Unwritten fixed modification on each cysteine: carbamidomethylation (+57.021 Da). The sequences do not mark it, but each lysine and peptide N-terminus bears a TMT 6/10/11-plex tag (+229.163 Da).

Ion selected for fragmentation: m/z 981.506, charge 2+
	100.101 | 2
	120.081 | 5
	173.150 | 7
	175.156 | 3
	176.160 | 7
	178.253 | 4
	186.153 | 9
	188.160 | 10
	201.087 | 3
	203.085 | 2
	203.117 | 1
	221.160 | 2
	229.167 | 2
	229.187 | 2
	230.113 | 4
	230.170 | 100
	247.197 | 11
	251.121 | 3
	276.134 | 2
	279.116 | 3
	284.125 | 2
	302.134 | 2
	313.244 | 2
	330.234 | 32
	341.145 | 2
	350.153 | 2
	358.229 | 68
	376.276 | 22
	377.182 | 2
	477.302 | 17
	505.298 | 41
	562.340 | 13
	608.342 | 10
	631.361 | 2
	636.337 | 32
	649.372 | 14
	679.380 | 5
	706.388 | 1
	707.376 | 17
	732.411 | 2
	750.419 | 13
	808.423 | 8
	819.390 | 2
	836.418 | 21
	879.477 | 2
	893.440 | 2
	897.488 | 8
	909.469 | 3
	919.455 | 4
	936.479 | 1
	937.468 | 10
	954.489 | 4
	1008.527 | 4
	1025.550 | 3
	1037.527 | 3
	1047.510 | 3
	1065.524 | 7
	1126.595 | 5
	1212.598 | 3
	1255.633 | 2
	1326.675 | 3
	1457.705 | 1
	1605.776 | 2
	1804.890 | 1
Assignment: QFMAETQFTSGEK, confident
Molecular formula: C81[13C]8H138N18[15N]2O27S | Theoretical neutral mass: 1960.9970 Da | Matched intensity: 87% | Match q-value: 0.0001 | Observed mass: 1960.997 Da
Annotation: 230.170 = tag ion; 358.229 = b1+; 505.298 = b2+; 330.234 = a1+; 636.337 = b3+; 376.276 = y1+; 836.418 = b5+; 707.376 = b4+; 477.302 = a2+; 649.372 = y4+; 562.340 = y3+; 750.419 = y5+; 937.468 = b6+; 608.342 = a3+; 897.488 = y6+; 808.423 = a5+; 1065.524 = b7+; 1126.595 = y8+; 679.380 = a4+; 120.081 = immonium F; 230.113 = int. TQ; 919.455 = b6-H2O+; 1008.527 = y7-NH3+; 279.116 = int. FM; 251.121 = int. FM-CO; 1212.598 = b8+; 1047.510 = b7-H2O+; 1326.675 = y10+; 201.087 = int. AE; 1025.550 = y7+; 909.469 = a6+; 1037.527 = a7+; 350.153 = int. FMA; 276.134 = int. QF; 1255.633 = y9+; 377.182 = int. TQF; 284.125 = int. AET-H2O; 631.361 = y4-H2O+; 302.134 = int. AET; 203.085 = int. MA; 879.477 = y6-H2O+; 819.390 = b5-NH3+; 732.411 = y5-H2O+; 1457.705 = b11+

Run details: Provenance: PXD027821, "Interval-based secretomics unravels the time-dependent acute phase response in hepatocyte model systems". Sample from Homo sapiens. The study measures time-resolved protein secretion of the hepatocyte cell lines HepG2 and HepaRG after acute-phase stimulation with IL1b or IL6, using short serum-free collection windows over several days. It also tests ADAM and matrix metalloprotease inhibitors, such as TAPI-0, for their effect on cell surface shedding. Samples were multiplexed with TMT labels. Recorded for this sample: material: secretome (cell culture supernatant). Cleavage enzyme: trypsin. Which instrument? Q Exactive.